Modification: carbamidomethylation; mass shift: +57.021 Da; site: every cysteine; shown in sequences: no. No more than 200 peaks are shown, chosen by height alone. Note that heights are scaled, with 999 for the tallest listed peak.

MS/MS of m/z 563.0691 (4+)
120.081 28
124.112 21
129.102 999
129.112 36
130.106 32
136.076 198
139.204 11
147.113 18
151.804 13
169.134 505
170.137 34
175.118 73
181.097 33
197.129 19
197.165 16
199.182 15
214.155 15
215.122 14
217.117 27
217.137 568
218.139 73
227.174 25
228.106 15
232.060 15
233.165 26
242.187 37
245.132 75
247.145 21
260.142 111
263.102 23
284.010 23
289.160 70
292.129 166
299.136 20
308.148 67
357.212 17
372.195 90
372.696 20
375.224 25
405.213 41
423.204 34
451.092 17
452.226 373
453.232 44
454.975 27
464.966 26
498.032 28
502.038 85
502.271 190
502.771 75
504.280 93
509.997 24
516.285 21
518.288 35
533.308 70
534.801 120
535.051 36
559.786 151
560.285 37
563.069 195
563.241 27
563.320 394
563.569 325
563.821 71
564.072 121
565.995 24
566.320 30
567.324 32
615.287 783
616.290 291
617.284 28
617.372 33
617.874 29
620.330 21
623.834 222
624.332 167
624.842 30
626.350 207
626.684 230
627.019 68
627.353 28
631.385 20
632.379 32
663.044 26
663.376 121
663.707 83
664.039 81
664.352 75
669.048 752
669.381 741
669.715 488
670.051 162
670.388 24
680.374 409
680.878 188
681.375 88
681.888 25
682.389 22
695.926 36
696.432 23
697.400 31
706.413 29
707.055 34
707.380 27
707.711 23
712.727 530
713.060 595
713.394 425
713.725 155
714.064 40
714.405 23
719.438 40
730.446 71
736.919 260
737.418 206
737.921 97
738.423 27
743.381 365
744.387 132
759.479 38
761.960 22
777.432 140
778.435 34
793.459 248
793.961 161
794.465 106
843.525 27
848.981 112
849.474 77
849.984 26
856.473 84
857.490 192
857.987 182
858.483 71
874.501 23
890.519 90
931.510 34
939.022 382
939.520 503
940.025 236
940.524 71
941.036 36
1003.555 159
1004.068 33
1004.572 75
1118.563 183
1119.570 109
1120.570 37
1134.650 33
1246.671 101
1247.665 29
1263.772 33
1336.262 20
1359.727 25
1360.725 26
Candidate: IMKYQLLLKDFLKYYNR
Posterior probability: 99%
Lower-ranked matches: none close
Cleavages seen: 16 of 16
Protein: Rho guanine nucleotide exchange factor 25 (ARHGEF25, Q86VW2)
Position in protein: 295-311
Precursor neutral mass: 2248.247 Da
What each peak is:
y1 175.118
y2 289.160
y3 452.226
y4 615.287
y4++ 308.148
y5 743.381
y5++ 372.195
y6 856.473
y7++ 502.271
y8 1118.563
y8++ 559.786
y9 1246.671
y9++ 623.834
y10 1359.727
y10++ 680.374
y11++ 736.919
y12++ 793.459
y13++ 857.490
y14++ 939.022
y14+++ 626.350
y15+++ 669.048
y15++++ 502.038
y16+++ 712.727
y16++++ 534.801
b2 245.132
b5 664.352
b6 777.432
b7 890.519
b11++ 697.400
y13-NH3++ 848.981
a2 217.137
precursor++++ 563.069
int. LL-CO 199.182
int. LL 227.174
int. LK 242.187
int. MK 260.142
int. DF 263.102
int. YQ 292.129
int. LKD 357.212
int. YQL 405.213
int. MKY 423.204
int. LKDF 504.280
int. KYQL 533.308
immonium F 120.081
immonium R 129.112
immonium Y 136.076
a2 iso1 218.139
y5++ iso1 372.696
y3 iso1 453.232
y7++ iso1 502.771
y16++++ iso1 535.051
y8++ iso1 560.285
precursor++++ iso1 563.320
precursor++++ iso2 563.569
precursor++++ iso3 563.821
y4 iso1 616.290
y9++ iso1 624.332
y14+++ iso1 626.684
y14+++ iso2 627.019
y14+++ iso3 627.353
y15+++ iso1 669.381
y15+++ iso2 669.715
y15+++ iso3 670.051
y10++ iso1 680.878
y10++ iso2 681.375
y16+++ iso1 713.060
y16+++ iso2 713.394
y16+++ iso3 713.725
y11++ iso1 737.418
y11++ iso2 737.921
y11++ iso3 738.423
y5 iso1 744.387
b6 iso1 778.435
y12++ iso1 793.961
y12++ iso2 794.465
y13++ iso1 857.987
y13++ iso2 858.483
y14++ iso1 939.520
y14++ iso2 940.025
y14++ iso3 940.524
y8 iso1 1119.570
y8 iso2 1120.570
y9 iso1 1247.665
y10 iso1 1360.725

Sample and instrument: The specimen is from Homo sapiens. The protease here was trypsin. Frag. method: HCD.